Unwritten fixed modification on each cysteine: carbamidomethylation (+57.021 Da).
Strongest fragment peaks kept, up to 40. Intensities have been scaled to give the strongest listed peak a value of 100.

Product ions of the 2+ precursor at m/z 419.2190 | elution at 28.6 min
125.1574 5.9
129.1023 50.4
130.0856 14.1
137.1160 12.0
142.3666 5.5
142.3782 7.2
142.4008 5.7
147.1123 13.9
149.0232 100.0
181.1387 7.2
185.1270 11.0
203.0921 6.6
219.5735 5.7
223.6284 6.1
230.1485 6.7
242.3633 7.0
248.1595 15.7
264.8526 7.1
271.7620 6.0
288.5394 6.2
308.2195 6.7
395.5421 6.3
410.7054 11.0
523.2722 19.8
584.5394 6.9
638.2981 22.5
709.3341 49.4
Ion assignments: y1-18 129.1023 | y7 709.3341 | y6 638.2981 | y5 523.2722 | y2 248.1595 | y1-17 130.0856 | y1 147.1123 | precursor-17^2+ 410.7054 | y2-18 230.1485
Potential peptides: {"KADSSTTK": "99%"}
Modifications: none | Monoisotopic mass: 836.4240 Da | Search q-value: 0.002 | Protein's organism: Homo sapiens | Observed mass: 836.423 Da | Residues the ladder does not order: S4-T6

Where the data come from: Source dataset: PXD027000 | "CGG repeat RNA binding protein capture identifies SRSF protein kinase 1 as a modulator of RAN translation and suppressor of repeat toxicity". The sample was taken from Homo sapiens. The study captures proteins bound to CGG repeat RNA inside cells to find regulators of repeat-associated non-AUG (RAN) translation in FXTAS. HEK293T cells were SILAC-labelled, with light cells expressing a PP7-tagged AUG-nLuc control RNA, medium cells a CGG100 repeat RNA and heavy cells a GGGGCC70 repeat RNA. Tagged RNAs were pulled down via FLAG-tagged PP7 coat protein under basal conditions or after thapsigargin-induced stress, in two independent experiments. Triplex SILAC HEK293T, PP7-tagged RNA baits captured with PCP-3xFLAG on M2 FLAG beads; on-bead DTT reduction and trypsin digestion; 50 cm PepMap C18 nano-LC, 180 min gradient; Orbitrap Fusion. The sample: strain: HEK293T; material: cells; extract: FLAG pull-down of PP7-tagged RNA. The digest was prepared with trypsin. Fragment spectra were generated by HCD and measured on Orbitrap Fusion.